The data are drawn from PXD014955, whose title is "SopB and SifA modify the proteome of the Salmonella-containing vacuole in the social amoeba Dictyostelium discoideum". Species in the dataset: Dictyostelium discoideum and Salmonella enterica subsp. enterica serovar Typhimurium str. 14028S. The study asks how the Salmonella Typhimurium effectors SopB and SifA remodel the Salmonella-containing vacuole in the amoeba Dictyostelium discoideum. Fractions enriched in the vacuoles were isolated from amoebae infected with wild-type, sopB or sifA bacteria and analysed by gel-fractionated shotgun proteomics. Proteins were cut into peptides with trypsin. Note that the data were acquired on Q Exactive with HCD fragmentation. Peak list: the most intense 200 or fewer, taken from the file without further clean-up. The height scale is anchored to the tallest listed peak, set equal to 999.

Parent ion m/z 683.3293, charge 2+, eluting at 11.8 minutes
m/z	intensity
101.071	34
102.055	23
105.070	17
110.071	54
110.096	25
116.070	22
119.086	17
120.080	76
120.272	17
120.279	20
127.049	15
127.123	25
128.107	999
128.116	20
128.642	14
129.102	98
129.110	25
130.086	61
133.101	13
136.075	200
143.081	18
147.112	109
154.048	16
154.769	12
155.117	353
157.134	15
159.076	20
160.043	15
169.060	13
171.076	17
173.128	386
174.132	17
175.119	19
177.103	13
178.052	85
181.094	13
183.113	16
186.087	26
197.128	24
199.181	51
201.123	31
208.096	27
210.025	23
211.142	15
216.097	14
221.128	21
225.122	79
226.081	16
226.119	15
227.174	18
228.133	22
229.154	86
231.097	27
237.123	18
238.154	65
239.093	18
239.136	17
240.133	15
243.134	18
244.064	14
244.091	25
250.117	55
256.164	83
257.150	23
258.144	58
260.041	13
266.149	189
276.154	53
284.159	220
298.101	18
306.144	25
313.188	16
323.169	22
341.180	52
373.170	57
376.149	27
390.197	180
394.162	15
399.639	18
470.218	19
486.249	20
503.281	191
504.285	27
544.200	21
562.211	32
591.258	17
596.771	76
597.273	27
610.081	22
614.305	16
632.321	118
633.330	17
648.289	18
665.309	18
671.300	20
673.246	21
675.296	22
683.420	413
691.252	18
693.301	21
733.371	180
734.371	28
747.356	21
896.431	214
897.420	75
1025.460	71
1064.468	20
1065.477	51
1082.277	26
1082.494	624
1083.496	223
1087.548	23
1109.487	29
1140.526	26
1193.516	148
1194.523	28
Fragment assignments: y1 +K 147.112, y2 +E 276.154, y3 +N 390.197, y4 +L 503.281, y5 +E 632.321, y6 +T 733.371, y7 +Y 896.431, y9 +GE 1082.494, b2 +(ac)-LQ 284.159, b3 +G 341.180, b4 +E 470.218, y1-H2O 129.102, y1-NH3 130.086, y2-H2O 258.144, y3-NH3 373.170, y4-NH3 486.249, y5-H2O 614.305, y9-NH3 1065.477, y10-NH3 1193.516, y10-H2O++ 596.771, b2-H2O 266.149, b3-H2O 323.169, a1 128.107, a2 256.164, a3 313.188, int QG 186.087, int NE-CO 216.097, int EL-H2O 225.122, int NE-H2O 226.081, int LN 228.133, int TE 231.097, int EL 243.134, int NE 244.091, int EYT-H2O 376.149, int EYT 394.162, imm. Q 101.071, imm. E 102.055, imm. Y 136.075, y4 isotope 504.285, y10-H2O++ isotope 597.273, y5 isotope 633.330, y6 isotope 734.371, y9 isotope 1083.496, y10-NH3 isotope 1194.523
Best hit: (ac)-LQGEYTELNEK (0.85)
PTMs: acetylation on the N-terminus; Elemental formula: C59H92N14O23; Calculated monoisotopic mass: 1364.6460 Da; Share of listed intensity explained: 62%; Bonds covered: 9 of 10; Source protein: Myosin-2 heavy chain (mhcA, P08799); Location: 1064-1074; Protein's organism: Dictyostelium discoideum; Order not shown by the fragments: L1-Q2